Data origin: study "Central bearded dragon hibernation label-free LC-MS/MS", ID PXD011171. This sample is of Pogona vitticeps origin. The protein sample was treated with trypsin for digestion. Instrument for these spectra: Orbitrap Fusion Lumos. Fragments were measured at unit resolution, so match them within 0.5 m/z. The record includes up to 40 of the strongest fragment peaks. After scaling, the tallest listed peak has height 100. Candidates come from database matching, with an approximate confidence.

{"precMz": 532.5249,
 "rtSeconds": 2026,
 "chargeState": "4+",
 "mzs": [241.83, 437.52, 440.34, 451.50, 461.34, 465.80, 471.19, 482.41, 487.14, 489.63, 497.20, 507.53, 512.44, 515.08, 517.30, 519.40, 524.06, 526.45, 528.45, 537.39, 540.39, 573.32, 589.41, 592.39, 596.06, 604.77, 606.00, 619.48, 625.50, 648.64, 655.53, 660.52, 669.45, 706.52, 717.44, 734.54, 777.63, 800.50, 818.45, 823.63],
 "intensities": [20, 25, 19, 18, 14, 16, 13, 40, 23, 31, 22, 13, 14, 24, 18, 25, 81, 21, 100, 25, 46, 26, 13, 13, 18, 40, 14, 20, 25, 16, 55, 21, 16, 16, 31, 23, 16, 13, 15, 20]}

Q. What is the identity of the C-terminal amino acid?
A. Arginine, R.

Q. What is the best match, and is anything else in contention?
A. RSLSESGTTESSKASHPLPR - 0.99

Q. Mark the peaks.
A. y4 at 482.41, y4²⁺ at 241.83, y5 at 619.48, y6 at 706.52, y7 at 777.63, y10²⁺ at 540.39, y11²⁺ at 604.77, y12²⁺ at 655.53, y14²⁺ at 734.54, b5 at 573.32, b6 at 660.52, b7 at 717.44, b8 at 818.45, b16²⁺ at 823.63, b8-H2O at 800.50, precursor-H2O⁴⁺ at 528.45

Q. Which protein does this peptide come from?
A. Nuclear mitotic apparatus protein 1 isoform X1 (NUMA1, A0ABM5FVN3), residues 1774 to 1793.

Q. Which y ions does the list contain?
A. y4, y5, y6, y7, y10, y11, y12 and y14.

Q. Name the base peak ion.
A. m/z: 528.45 | Ion: precursor-H2O⁴⁺ | Description: the whole peptide after loss of water

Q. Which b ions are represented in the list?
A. b5, b6, b7, b8 and b16.